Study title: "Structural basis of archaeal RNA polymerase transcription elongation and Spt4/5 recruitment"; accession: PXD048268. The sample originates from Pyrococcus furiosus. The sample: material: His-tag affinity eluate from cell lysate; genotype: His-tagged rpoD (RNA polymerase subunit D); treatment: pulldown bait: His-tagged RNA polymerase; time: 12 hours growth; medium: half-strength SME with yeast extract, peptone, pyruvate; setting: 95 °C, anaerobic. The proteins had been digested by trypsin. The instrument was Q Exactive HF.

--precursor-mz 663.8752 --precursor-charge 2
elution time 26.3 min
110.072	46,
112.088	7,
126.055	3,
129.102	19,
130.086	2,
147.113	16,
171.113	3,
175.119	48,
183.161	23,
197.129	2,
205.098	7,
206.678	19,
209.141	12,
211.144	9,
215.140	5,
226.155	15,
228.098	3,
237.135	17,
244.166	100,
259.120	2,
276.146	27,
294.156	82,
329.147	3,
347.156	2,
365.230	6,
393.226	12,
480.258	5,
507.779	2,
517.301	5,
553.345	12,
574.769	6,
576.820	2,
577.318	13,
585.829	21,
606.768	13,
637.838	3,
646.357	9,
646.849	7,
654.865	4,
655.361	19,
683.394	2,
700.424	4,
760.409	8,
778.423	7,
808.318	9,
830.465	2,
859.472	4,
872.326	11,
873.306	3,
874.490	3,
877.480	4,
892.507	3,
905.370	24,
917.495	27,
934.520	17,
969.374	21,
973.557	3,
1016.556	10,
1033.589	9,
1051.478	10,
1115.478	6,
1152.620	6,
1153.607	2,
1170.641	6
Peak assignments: {"294.16": "b3", "175.12": "y1", "110.07": "imm(H)", "276.15": "b3-H2O", "917.50": "y8-NH3", "585.83": "y10^2", "655.36": "prec-NH3^2", "129.10": "a2", "934.52": "y8", "237.14": "internal-VH", "577.32": "y10-NH3^2", "209.14": "internal-VH-CO", "393.23": "b4", "1016.56": "y9-NH3", "1033.59": "y9", "112.09": "imm(R-NH3)", "1152.62": "b11", "365.23": "a4", "1170.64": "y10", "517.30": "y9^2", "480.26": "b5", "654.87": "prec-H2O^2", "700.42": "y6", "1153.61": "y10-NH3", "683.39": "y6-NH3", "830.47": "y7-NH3", "576.82": "b11^2"}
Shortlist:
* GVHVSFANALRR	99%
Mods: none
Mass error: +3.2 ppm
Matched intensity: 53%
Bonds covered: 6 of 11
Precursor neutral mass: 1325.736 Da
Residues whose order the peaks leave open: G1-V2, A7-R11